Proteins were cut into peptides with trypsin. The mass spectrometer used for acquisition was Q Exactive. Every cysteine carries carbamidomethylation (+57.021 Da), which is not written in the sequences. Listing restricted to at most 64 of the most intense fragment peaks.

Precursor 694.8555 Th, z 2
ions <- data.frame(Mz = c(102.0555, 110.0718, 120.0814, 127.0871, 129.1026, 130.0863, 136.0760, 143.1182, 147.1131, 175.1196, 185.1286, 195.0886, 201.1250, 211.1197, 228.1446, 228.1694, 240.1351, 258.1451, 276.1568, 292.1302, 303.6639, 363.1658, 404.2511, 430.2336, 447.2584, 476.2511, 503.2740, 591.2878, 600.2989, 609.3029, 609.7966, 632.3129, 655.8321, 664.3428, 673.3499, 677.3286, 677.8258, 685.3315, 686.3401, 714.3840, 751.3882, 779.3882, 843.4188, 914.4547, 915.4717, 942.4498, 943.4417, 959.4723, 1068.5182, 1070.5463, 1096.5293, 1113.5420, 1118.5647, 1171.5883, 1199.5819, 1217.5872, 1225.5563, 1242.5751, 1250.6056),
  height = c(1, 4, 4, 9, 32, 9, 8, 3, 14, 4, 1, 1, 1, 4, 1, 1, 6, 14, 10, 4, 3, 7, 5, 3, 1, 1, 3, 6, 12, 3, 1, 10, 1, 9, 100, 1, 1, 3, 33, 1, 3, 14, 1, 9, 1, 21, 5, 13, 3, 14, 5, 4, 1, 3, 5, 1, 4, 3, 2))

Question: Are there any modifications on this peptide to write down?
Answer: Yes. Reportable: carbamylation on K8.

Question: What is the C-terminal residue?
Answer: Lysine, K.

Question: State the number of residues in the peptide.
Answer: The peptide has 10 residues.

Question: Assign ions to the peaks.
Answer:
y1+ +K	147.1131
y2+ +E	276.1568
y3+ +K(+43.01)	447.2584
b2+ +AR	228.1446
b4+ +FQ	503.2740
b5+ +E	632.3129
b6+ +F	779.3882
b7+ +Y	942.4498
b8+ +K(+43.01)	1113.5420
b9+ +E	1242.5751
y1-H2O+	129.1026
y1-NH3+	130.0863
y2-H2O+	258.1451
y3-NH3+	430.2336
b2-NH3+	211.1197
b8-NH3+	1096.5293
b9-NH3+	1225.5563
a6+	751.3882
a7+	914.4547
precursor-NH3++	686.3401
immonium E	102.0555
immonium F	120.0814
immonium Y	136.0760

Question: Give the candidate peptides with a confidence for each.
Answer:
  ARFQEFYK(+43.01)EK - 0.90